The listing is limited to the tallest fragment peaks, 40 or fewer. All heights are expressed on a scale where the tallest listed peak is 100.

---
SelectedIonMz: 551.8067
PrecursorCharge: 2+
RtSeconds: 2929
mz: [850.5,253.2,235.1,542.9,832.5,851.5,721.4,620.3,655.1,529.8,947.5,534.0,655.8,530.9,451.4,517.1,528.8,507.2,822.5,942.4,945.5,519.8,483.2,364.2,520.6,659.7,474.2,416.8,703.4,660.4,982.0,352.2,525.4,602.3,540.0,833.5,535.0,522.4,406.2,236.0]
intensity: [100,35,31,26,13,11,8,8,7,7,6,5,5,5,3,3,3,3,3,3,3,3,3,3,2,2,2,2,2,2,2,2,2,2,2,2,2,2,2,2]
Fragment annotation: 235.1: y2-H2O, 253.2: y2, 364.2: y3-H2O, 483.2: y4, 507.2: b2, 542.9: precursor-H2O²⁺, 620.3: b3, 703.4: b4-H2O, 721.4: b4, 822.5: a5, 832.5: b5-H2O, 850.5: b5, 851.5: b5+i, 947.5: b6
Best hit: [TMTpro]-TTITEPH (99%)
Modified residues: a TMTpro tag on the N-terminus
Chemical formula: C42[13C]7H80N10[15N]2O16
Matched intensity: 76%
Bonds covered: 5 of 6
Protein: Pre-mRNA-processing-splicing factor 8 (PRPF8, Q6P2Q9)
Organism: Homo sapiens
Measured neutral mass: 1101.599 Da
Termini: one end was not made by the enzyme
Residues the ladder does not order: T1-T2

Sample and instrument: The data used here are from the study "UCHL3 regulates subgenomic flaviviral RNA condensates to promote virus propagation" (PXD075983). Species: Homo sapiens. The sample: strain: HEK293; material: streptavidin pulldown of cell lysate; extract: biotinylated proteins (BASU proximity labelling, streptavidin enrichment); mixed conditions: ZIKV sfRNA-BoxB or control RNA motif, Zika virus or mock infection. Digestion was done with trypsin. Mass spectrometer Q Exactive HF, fragmentation CID. The fragment scans are low resolution (about ±0.5 m/z).